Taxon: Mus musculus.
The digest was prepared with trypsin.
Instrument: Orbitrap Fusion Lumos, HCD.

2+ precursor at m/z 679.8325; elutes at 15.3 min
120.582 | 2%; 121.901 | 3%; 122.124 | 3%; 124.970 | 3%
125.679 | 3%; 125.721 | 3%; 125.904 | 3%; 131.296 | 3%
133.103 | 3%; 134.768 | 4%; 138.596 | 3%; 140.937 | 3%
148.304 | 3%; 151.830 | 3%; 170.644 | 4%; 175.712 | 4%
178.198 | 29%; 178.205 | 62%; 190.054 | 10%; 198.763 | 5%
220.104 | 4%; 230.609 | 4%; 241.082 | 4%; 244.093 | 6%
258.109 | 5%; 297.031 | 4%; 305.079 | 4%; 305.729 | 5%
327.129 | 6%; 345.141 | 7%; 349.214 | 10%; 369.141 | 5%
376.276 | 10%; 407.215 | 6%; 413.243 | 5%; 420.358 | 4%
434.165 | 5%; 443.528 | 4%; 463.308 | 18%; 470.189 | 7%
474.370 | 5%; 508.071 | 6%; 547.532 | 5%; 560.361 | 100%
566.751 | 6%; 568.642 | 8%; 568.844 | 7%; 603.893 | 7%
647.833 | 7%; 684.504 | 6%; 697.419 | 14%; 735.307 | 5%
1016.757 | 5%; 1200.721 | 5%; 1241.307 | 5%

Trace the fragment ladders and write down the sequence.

The precursor ion at m/z 679.8325 carries charge 2+, so its neutral mass is 1357.650 Da.

Series: y; read from: C-terminus; start: water plus a proton (19.018):
y1 376.276: +357.258 = K(+229.16)
y2 463.308: +87.032 = S
y3 560.361: +97.053 = P
y4 697.419: +137.058 = H
MH+ - last y ion: 661.24 = an unresolved gap

b-ion ladder, read starting at the N-terminus, from a single proton (1.007):
b1 190.054: +189.047 = M(+15.99) with the terminal +42.01
b2 305.079: +115.025 = D

Across the two ladders, b 305.079 to the complement of y 697.419: 357.17 = an unresolved gap

Sequence with mass gaps: (ac)-M(ox)D<357.17>HPSK(tmt).

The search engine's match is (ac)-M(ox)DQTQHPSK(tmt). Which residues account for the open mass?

QTQ weighs 357.165, for the gap of 357.17.
The whole peptide comes to 1357.650 Da, against 1357.650 measured.

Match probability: 0.99
Identified fragments: y3 = 560.36, y2 = 463.31, y4 = 697.42, y4^2+ = 349.21, b1 = 190.05, y1 = 376.28, internal DQT = 345.14, precursor-64^2+ = 647.83, b4-64 = 470.19, internal DQT-18 = 327.13, y5^2+ = 413.24, b6-64 = 735.31, b3-64 = 369.14, b2-64 = 241.08, b2 = 305.08